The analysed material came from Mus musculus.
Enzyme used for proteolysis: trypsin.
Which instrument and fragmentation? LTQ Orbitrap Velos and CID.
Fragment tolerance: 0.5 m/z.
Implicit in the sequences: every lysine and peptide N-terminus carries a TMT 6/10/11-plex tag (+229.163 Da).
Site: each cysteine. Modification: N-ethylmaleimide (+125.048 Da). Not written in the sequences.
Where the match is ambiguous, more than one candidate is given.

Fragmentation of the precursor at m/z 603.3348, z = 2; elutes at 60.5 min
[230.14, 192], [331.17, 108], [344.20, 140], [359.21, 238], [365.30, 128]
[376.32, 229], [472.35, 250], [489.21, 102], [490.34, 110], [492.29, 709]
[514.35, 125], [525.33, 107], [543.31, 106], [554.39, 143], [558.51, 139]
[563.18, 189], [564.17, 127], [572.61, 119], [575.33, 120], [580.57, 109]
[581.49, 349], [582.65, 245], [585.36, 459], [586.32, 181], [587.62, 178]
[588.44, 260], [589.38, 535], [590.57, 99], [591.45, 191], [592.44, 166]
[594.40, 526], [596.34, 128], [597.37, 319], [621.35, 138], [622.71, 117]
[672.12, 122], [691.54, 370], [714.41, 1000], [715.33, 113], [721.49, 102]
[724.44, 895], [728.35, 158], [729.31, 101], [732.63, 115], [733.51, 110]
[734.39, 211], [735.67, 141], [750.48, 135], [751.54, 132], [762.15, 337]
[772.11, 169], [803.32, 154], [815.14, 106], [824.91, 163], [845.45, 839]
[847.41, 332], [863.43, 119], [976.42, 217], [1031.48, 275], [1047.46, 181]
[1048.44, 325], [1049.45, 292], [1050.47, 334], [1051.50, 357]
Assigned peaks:
mz,ion
331.17,a1
344.20,y2-NH3
359.21,b1
472.35,b2
492.29,y3
585.36,b3
586.32,b3 iso1
594.40,p-H2O^2
621.35,y4
714.41,b4
715.33,b4 iso1
734.39,y5
845.45,b5
847.41,y6
1031.48,b6
Candidate peptides:
1. ELIEMWR | 99%
Mods: only the fixed ones
Chemical formula: C52[13C]4H89N12[15N]O14S
Calculated monoisotopic mass: 1204.6477 Da
Error: +6.1 ppm
Matched intensity: 36%
Neutral mass: 1204.655 Da
Residues the ladder does not order: none